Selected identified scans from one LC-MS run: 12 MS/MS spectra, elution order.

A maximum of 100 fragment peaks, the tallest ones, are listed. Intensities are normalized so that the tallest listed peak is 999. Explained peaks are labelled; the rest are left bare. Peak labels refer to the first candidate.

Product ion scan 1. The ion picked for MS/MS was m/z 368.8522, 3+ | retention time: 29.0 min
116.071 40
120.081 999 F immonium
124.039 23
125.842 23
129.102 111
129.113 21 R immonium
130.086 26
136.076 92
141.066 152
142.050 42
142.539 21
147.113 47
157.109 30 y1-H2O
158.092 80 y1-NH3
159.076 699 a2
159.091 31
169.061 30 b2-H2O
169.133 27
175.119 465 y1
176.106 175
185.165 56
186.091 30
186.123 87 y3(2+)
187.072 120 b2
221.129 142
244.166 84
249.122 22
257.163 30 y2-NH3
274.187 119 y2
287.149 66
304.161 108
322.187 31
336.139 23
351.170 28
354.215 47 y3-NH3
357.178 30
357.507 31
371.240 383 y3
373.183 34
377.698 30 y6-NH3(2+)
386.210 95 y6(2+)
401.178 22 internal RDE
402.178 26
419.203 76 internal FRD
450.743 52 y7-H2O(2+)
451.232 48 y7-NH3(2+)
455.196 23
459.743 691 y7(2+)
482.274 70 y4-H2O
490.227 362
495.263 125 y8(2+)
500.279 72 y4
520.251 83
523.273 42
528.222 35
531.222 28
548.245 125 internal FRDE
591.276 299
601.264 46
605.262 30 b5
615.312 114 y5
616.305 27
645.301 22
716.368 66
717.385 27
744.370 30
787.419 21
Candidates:
1. DAFRDEPVR (0.99)
Elemental formula: C47H73N15O16
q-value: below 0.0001
Protein: biotin--[biotin carboxyl-carrier protein] ligase (birA, Q1LSB7)

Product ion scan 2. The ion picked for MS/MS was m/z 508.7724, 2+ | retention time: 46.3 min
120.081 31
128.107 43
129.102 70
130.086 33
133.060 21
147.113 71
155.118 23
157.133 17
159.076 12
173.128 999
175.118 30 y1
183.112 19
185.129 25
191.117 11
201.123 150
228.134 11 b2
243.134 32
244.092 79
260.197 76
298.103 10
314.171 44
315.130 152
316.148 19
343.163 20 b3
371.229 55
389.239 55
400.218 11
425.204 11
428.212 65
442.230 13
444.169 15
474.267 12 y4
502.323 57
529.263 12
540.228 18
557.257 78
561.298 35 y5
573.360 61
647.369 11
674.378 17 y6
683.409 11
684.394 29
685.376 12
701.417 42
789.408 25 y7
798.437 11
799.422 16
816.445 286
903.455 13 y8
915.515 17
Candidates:
1. LNDLSAIDR (0.90)
Elemental formula: C42H73N13O16
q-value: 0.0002
Protein: 2-aminoethylphosphonate--pyruvate transaminase (phnW, Q1LMD7)
Probable second peptide in the scan: TVDQALEIK, charge 2, m/z 508.78; its peaks: 147.113: y1; 201.123: b2; 260.197: y2; 316.148: b3; 389.239: y3; 502.323: y4; 573.360: y5; 701.417: y6; 816.445: y7; 915.515: y8

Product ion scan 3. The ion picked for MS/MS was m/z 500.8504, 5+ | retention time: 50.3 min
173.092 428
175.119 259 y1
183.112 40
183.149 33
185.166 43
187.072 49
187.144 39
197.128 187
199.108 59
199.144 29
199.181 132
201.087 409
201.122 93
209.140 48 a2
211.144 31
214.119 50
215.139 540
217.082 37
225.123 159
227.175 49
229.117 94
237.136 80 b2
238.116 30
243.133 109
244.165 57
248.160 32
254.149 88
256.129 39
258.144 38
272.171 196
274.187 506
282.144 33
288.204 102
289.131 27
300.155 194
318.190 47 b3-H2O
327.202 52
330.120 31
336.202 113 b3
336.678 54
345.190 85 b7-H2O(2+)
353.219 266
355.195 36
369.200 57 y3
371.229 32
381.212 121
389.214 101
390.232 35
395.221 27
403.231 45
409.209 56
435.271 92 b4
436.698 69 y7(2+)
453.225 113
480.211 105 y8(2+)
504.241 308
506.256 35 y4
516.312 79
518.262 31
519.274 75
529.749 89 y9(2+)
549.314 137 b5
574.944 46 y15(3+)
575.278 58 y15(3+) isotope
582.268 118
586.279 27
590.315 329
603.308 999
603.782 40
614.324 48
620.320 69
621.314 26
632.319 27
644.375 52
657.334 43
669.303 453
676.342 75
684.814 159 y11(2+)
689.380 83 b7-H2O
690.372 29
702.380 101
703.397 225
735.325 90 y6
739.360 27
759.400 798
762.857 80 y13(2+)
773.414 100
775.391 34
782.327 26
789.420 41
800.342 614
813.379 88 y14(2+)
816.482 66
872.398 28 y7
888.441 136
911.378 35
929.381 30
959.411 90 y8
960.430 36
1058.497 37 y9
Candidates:
1. HVVVNASAPTGVYFVSHDNHGHR (0.99)
Elemental formula: C110H162N36O32
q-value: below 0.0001
Protein: 2-Keto-3-deoxygluconate kinase (kdgK, Q1LDZ5)

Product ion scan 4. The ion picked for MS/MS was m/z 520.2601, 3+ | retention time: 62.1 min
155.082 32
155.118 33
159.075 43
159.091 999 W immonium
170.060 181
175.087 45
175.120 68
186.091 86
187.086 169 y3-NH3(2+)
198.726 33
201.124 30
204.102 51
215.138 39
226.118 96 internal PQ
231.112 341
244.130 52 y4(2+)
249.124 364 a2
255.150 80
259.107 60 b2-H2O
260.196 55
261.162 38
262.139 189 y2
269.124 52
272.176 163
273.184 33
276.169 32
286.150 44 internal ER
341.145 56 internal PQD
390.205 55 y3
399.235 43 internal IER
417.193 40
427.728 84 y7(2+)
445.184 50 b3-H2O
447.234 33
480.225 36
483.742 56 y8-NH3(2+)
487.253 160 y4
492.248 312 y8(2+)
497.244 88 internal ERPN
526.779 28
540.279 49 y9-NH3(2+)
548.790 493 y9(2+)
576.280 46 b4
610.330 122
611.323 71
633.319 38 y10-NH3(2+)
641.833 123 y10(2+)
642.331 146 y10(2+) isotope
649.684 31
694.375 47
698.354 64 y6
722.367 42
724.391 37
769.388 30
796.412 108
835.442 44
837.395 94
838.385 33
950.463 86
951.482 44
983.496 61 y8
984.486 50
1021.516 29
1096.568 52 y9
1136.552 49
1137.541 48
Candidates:
1. EFWIERPNPQDK (0.99)
Elemental formula: C71H103N19O21
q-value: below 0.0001
Protein: Glucans biosynthesis protein G (mdoG, Q1LG62)

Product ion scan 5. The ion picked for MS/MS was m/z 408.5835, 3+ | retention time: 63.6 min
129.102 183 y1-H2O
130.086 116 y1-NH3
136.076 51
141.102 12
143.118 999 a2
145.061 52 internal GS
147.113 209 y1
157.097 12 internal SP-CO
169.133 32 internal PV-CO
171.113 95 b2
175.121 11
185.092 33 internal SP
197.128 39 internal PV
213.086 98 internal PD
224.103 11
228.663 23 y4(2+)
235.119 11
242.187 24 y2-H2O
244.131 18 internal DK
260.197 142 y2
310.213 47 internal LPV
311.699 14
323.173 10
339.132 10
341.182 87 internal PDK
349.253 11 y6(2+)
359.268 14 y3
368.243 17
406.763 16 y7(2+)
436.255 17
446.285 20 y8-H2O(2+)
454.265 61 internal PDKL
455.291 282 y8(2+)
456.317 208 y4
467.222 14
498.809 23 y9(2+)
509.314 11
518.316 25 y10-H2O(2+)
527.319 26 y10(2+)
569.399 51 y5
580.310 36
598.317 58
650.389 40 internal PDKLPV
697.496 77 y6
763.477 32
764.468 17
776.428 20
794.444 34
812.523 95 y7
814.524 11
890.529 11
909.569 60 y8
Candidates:
1. GIGSPDKLPVLK (0.99)
Elemental formula: C56H98N14O16
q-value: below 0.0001
Protein: Smr protein/MutS2 C-terminal (Rmet_0683, Q1LQK7)

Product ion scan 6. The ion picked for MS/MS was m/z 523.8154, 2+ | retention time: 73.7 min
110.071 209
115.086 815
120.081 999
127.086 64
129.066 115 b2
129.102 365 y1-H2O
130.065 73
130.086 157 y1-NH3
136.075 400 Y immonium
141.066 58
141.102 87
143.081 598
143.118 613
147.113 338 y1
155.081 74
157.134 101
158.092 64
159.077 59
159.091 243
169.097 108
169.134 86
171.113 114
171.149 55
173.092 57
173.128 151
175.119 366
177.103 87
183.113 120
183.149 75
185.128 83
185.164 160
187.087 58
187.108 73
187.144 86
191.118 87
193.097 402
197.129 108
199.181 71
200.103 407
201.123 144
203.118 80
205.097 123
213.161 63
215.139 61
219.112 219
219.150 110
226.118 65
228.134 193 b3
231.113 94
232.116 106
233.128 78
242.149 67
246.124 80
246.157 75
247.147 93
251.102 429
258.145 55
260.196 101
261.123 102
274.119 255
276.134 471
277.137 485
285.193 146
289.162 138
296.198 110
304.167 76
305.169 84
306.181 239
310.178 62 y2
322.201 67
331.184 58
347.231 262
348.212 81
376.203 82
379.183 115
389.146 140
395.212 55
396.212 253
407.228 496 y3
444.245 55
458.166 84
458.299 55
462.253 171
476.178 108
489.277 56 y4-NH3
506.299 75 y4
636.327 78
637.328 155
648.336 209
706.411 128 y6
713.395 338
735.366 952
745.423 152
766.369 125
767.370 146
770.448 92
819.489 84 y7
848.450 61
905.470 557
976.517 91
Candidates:
1. GAVLTVVPYK (0.90)
Elemental formula: C50H83N11O13
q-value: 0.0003
Protein: Extra-cytoplasmic Solute Receptor (bug, Q1LIS8)
Probable second peptide in the scan: AAGISWDSLK, charge 2, m/z 524.28; its peaks: 143.081: b2; 200.103: b3; 260.196: y2; 347.231: y3; 462.253: y4; 648.336: y5; 735.366: y6; 848.450: y7; 905.470: y8; 976.517: y9

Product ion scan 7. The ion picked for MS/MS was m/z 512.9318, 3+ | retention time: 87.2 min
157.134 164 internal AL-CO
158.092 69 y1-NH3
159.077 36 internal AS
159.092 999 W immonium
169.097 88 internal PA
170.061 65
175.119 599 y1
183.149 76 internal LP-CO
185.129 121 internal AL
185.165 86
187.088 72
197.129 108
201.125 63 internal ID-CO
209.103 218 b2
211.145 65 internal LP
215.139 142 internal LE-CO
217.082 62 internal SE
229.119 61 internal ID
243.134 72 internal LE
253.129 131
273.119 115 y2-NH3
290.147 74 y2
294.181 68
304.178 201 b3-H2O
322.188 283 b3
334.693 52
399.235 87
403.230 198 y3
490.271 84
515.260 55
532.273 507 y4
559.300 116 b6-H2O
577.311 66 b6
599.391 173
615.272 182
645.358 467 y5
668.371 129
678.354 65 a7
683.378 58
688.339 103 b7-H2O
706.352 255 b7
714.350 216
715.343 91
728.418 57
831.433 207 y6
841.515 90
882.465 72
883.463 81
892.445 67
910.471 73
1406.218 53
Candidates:
1. HALPASEWLEIDR (0.99)
Elemental formula: C69H105N19O21
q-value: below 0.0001
Protein: Isoleucine--tRNA ligase (ileS, Q1LJB8)

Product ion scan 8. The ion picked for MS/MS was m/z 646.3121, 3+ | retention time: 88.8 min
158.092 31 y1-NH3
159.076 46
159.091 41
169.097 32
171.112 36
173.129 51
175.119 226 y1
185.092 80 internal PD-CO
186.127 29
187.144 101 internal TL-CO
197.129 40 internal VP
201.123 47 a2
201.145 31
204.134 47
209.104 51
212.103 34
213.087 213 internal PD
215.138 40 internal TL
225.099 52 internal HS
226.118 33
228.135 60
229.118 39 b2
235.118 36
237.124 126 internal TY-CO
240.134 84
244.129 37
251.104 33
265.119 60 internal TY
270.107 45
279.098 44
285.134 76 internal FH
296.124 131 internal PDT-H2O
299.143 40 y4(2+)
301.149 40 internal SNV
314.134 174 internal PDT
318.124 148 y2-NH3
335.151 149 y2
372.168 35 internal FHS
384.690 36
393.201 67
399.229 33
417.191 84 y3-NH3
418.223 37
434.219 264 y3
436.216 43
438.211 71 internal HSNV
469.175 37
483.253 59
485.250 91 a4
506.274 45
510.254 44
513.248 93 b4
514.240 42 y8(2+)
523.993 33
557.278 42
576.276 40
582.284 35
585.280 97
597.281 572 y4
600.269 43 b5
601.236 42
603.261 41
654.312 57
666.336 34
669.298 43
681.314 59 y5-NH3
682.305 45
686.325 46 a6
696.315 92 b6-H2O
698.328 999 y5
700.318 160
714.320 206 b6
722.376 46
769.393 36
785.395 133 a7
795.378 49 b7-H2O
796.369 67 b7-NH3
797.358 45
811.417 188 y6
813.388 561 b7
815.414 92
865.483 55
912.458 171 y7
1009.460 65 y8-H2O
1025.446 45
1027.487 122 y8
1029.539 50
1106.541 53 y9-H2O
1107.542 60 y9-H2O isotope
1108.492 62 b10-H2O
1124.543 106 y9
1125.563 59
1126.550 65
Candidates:
1. IDFHSNVPDTLTYVC[Carbamidomethyl]R (0.99)
Elemental formula: C85H129N23O27S
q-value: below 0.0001
Protein: DNA polymerase III chi subunit (holC, Q1LJJ7)

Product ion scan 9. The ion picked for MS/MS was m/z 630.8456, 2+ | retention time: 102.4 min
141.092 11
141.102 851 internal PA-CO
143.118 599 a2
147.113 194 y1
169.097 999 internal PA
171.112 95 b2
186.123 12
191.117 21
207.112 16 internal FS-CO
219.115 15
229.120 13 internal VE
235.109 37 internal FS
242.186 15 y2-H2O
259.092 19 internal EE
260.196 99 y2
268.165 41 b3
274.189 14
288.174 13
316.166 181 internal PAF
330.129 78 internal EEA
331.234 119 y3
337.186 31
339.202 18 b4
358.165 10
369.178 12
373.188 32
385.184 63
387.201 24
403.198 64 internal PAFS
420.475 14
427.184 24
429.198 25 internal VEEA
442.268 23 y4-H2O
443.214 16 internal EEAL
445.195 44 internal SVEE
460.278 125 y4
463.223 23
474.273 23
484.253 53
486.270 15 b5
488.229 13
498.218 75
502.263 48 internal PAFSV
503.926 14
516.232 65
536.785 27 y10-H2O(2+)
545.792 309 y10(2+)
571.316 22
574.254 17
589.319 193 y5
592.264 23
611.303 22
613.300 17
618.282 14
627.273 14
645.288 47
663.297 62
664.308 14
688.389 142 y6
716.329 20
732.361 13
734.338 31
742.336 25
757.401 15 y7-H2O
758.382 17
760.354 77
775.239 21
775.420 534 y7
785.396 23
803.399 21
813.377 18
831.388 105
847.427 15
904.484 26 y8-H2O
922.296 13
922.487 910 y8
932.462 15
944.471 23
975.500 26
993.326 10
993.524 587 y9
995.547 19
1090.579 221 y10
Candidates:
1. GIPAFSVEEALK (0.99)
Elemental formula: C58H93N13O18
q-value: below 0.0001
Protein: Succinate--CoA ligase [ADP-forming] subunit beta (sucC, Q1LR71)

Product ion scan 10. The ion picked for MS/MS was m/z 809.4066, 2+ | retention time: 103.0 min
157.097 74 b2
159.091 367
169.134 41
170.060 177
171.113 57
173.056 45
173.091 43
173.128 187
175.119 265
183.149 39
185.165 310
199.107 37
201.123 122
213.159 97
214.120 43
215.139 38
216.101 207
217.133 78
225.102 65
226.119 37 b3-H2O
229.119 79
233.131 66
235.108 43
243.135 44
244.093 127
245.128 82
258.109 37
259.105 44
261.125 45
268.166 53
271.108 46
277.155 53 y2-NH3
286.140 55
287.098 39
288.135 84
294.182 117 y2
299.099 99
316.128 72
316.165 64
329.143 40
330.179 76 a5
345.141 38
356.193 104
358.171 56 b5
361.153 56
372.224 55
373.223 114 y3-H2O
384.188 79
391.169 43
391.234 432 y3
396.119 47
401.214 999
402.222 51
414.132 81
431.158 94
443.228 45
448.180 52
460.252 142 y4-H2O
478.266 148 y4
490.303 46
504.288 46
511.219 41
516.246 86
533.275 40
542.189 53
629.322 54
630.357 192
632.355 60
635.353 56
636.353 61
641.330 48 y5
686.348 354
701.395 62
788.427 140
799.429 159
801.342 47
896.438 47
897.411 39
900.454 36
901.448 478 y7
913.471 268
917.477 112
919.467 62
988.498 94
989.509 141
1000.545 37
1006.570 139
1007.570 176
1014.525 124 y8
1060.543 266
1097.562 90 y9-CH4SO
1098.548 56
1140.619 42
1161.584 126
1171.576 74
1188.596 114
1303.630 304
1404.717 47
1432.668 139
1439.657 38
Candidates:
1. VGSGGVM[Oxidation]LPYYSPFK (0.99)
Elemental formula: C76H112N16O21S
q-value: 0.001
Protein: Luciferase-like monooxygenase (Rmet_2888, Q1LJB5)
Probable second peptide in the scan: WEDQFNLGLDPER, charge 2, m/z 809.88; its peaks: 175.119: y1; 316.128: b2; 401.214: y3; 431.158: b3; 629.322: y5; 686.348: y6; 799.429: y7; 913.471: y8; 1060.543: y9; 1188.596: y10; 1303.630: y11; 1432.668: y12

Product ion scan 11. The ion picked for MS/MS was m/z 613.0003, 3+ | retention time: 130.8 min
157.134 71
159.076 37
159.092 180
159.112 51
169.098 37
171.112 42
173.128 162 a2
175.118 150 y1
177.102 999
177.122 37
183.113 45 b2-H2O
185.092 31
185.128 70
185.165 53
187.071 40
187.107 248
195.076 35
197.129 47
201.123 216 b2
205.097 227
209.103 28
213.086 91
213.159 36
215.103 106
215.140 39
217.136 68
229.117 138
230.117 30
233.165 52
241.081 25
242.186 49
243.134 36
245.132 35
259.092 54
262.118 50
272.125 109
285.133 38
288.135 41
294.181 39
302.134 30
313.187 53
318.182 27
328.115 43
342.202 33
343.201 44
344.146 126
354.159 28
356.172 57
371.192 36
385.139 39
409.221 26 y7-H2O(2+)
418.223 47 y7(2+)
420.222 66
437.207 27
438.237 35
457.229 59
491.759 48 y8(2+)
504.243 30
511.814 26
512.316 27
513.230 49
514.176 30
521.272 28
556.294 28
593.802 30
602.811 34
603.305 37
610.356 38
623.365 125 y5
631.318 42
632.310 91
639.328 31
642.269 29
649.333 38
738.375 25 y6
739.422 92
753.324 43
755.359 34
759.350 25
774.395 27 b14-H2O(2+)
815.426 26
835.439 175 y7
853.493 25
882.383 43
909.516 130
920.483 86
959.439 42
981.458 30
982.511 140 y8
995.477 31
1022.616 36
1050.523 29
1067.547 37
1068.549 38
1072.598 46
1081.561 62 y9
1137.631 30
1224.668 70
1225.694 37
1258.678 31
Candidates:
1. LSVDLDLVFPDHTLPR (0.90)
Elemental formula: C84H133N21O25
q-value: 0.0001
Protein: Nucleotidyl transferase AbiEii/AbiGii toxin family protein (Rmet_1562, Q1LN31)

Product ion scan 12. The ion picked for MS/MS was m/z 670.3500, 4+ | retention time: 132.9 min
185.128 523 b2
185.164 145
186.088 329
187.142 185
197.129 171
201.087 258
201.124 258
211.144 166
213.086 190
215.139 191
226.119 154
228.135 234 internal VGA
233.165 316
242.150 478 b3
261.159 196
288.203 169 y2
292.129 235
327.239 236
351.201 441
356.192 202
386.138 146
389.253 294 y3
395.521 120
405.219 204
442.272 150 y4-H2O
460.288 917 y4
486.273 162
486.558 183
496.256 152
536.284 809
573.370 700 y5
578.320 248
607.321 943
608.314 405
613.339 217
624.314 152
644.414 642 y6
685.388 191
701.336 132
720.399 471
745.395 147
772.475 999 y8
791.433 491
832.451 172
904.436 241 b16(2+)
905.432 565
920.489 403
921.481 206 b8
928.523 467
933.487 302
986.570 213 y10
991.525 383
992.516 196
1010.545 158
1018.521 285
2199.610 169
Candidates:
1. ALGLYQQFDEDKGVQDVGAALATLR (0.90)
Elemental formula: C118H188N32O39
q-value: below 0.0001
Protein: Dienelactone hydrolase (Carboxymethylenebutenolidase) (Rmet_3321, Q1LI33)

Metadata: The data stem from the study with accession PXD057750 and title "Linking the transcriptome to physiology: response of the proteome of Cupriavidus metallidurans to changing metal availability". organism=Cupriavidus metallidurans CH34. Sample conditions: medium: Tris-buffered mineral salt medium with sodium gluconate. The protease here was trypsin. Mass spectrometer: Orbitrap Exploris 480. Fragmentation method: HCD.